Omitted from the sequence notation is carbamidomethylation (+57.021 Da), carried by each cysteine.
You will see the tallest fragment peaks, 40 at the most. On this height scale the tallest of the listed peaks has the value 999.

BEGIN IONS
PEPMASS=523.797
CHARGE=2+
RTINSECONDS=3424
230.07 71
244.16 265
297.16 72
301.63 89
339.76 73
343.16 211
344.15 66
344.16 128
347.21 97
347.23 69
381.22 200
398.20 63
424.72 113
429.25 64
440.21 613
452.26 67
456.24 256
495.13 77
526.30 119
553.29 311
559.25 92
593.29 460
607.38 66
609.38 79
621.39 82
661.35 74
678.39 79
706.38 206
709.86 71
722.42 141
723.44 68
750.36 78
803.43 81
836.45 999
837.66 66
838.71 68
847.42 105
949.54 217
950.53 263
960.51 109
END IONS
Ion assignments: 244.16 -> y2 | 381.22 -> y3 | 607.38 -> y5 | 722.42 -> y6 | 836.45 -> y7 | 949.54 -> y8 | 440.21 -> b4 | 553.29 -> b5 | 803.43 -> b7 | 230.07 -> int(ND) | 343.16 -> int(IND) | 456.24 -> int(INDI)
Matches:
  PINDIIHPK: 99%
Modified residues: none
Elemental formula: C48H79N13O13
Calculated mass: 1045.5920 Da
Matched intensity: 53%
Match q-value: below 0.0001
Peptide ends: one end was not made by the enzyme

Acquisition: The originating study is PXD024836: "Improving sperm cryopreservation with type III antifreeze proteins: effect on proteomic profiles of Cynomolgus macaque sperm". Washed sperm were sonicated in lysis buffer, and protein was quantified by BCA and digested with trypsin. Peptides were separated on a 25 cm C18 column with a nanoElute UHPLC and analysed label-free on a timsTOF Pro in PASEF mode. Sample conditions: organism: Macaca fascicularis; material: sperm. Proteins were proteolysed with trypsin. Instrument of acquisition: timsTOF Pro.